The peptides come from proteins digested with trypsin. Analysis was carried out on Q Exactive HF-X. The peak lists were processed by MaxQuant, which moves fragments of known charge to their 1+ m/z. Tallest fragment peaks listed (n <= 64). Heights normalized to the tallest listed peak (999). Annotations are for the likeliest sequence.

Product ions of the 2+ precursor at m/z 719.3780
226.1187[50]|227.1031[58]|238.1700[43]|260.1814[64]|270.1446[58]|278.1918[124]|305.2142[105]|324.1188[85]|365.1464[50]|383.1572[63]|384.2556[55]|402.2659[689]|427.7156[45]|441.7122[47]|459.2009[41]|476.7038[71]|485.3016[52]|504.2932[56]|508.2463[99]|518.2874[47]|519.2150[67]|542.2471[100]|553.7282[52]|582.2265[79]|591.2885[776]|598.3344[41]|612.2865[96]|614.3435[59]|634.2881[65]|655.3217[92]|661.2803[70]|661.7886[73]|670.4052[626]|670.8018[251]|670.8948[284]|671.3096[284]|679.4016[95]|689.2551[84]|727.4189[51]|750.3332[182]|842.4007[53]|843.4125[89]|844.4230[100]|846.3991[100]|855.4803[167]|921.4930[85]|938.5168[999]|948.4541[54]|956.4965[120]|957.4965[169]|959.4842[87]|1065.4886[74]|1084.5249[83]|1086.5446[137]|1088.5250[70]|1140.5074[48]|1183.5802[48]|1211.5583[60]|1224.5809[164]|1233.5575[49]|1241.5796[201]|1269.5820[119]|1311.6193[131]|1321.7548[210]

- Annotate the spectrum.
  305.2142 is y3, 402.2659 is y4, 260.1814 is b2, 485.3016 is b5, 614.3435 is b6, 727.4189 is b7, 855.4803 is b8, 384.2556 is y4-H2O, 938.5168 is b9-H3PO4, 518.2874 is b10-H3PO4 2+, 226.1187 is int PAG

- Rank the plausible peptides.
  * R[+6.0201]PAGPELQT[+79.9663]PPGK[+4.0251] - near certain

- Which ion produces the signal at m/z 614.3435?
  m/z 614.3435 is identified as b6, representing the first 6 residues (RPAGPE), charge 1+.